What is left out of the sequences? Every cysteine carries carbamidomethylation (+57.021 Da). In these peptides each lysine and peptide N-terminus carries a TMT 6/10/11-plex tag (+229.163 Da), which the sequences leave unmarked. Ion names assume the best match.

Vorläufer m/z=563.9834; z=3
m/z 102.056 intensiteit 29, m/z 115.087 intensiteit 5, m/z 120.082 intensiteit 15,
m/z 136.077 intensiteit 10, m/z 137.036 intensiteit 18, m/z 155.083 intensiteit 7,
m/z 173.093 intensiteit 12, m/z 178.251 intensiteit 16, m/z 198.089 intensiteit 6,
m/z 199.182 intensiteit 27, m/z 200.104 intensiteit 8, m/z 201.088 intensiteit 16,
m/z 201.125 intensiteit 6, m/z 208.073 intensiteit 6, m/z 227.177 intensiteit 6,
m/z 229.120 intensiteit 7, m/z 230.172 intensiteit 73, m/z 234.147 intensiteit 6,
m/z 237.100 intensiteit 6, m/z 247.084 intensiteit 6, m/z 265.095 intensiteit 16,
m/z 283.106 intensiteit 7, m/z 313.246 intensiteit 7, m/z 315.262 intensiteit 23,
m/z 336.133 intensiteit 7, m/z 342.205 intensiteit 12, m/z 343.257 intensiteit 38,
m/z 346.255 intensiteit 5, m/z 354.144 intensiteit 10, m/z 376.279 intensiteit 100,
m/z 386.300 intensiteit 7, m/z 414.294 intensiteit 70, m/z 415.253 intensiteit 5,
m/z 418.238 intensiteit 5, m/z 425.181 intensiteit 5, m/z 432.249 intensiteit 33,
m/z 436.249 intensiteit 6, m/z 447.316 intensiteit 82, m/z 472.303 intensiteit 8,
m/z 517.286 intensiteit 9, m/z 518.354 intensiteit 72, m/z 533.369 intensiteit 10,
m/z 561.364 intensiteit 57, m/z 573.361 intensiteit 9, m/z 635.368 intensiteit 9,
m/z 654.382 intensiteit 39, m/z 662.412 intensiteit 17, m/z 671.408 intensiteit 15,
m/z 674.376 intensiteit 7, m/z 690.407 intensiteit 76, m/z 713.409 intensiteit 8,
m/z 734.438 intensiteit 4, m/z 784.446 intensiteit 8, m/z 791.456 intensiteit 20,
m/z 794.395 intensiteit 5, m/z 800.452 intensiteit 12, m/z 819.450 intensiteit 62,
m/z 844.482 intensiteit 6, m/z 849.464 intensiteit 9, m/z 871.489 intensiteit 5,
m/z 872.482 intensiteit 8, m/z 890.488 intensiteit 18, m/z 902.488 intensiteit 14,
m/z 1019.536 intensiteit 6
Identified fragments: 102.056 imm. E, 120.082 imm. F, 173.093 internal EA-28, 201.088 internal EA, 230.172 intact tag, 265.095 internal EH[Oxidation]-18, 283.106 internal EH[Oxidation], 315.262 a1, 336.133 internal AEH[Oxidation]-18, 343.257 b1, 354.144 internal AEH[Oxidation], 376.279 y1, 386.300 a2, 414.294 b2, 425.181 internal AEH[Oxidation]A, 436.249 y6^2, 447.316 y2, 518.354 y3, 533.369 a3, 561.364 b3, 654.382 y4-17, 662.412 a4, 671.408 y4, 690.407 b4, 791.456 a5, 800.452 y5, 819.450 b5, 871.489 y6, 872.482 b6-18, 890.488 b6, 1019.536 b7
Possible identities:
1) IAFEEAEH[Oxidation]AAK | 0.90
Theoretical neutral mass: 1688.9139 Da; Cleavages seen: 10 of 10; Protein match: Rubrerythrin (Dhaf_4567, B8FWS0); Observed mass: 1688.928 Da; Order taken from the database: none

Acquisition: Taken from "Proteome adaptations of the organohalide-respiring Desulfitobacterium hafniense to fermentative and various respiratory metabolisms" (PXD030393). Organism of origin: Desulfitobacterium hafniense DCB-2. Recorded for this sample: strain: DCB-2; material: cells; extract: OFF-Gel peptide fraction; fraction: 01. Cleavage enzyme: trypsin. Spectra were acquired by HCD fragmentation; the instrument was Orbitrap Fusion Lumos.